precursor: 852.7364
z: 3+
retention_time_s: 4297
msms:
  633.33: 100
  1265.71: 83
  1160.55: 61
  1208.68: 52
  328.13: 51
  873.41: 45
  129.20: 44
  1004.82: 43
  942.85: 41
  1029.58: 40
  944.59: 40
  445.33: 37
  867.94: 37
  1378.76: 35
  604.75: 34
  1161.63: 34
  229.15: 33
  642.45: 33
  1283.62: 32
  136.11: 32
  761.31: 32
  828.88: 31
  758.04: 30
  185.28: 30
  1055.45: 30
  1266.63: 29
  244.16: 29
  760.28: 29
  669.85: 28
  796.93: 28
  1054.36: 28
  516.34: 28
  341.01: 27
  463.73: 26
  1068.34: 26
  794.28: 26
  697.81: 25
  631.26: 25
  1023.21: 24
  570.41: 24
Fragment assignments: y4 = 445.33, y5 +A = 516.34, y6 +D = 631.26, y7 +E = 760.28, y8 +L = 873.41, y9 +A = 944.59, y11 +SE = 1160.55, b7 = 794.28, b9 +ME = 1054.36, b11 +TQ = 1283.62, b11²⁺ = 642.45, y1-H2O = 129.20, b11-H2O²⁺ = 633.33, y11 M+1 = 1161.63
Top candidate: VQDHNAEMETQLSEALEDAGIQK
Confidence: 90%
Mods: none; Elemental formula: C105H170N30O42S; Precursor mass error: +2.5 ppm; Intensity explained: 38%; Backbone bonds with an ion: 10 of 22; Neutral mass: 2555.187 Da

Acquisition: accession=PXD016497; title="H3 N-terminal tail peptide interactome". Taxonomy: Xenopus laevis. Experimental condition: material: egg extract; extract: biotinylated H3.3 N-terminal tail peptide pull-down, streptavidin beads. Proteolysis: trypsin. Acquisition details: instrument Orbitrap Fusion, fragmentation HCD. Low-resolution MS/MS; allow 0.5 m/z on fragment masses.